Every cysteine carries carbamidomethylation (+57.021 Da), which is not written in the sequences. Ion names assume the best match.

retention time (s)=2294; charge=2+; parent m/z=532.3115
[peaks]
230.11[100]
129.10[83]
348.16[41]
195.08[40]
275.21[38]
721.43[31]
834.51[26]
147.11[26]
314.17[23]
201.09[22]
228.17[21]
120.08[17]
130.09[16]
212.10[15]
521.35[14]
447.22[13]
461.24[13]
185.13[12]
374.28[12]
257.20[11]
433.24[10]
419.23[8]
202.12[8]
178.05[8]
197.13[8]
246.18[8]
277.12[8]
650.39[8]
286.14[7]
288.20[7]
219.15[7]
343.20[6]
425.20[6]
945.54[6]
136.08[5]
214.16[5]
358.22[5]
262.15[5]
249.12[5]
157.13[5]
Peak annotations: y1 +K = 147.11; y2 +K = 275.21; y3 +V = 374.28; y4 +F = 521.35; y5 +E = 650.39; y6 +A = 721.43; y7 +I = 834.51; b2 +TQ = 230.11; b3 +I = 343.20; y1-H2O = 129.10; y1-NH3 = 130.09; y2-H2O = 257.20; y8-NH3 = 945.54; b2-H2O = 212.10; a2 = 202.12; int. IA-CO = 157.13; int. IA = 185.13; int. AE = 201.09; int. VK = 228.17; int. EF-CO = 249.12; int. EF = 277.12; int. IAE = 314.17; int. AEF = 348.16; int. AEFV = 447.22; int. IAEF = 461.24; imm F = 120.08
Top candidate: TQIAEFVKK
How sure: very high
Modified residues: none
Monoisotopic mass: 1062.6073 Da
Explained intensity: 82%
Bond coverage: 7 of 8
From protein: Glycine reductase complex protein GrdC (grdC, Q73R51)
Residues the ladder does not order: T1-Q2

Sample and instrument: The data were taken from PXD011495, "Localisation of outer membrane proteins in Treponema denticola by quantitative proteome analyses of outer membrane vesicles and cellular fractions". The sample analysed here came from Treponema denticola ATCC 35405. Experimental condition: strain: ATCC 35405. Digested with trypsin. Instrument: Q Exactive, HCD.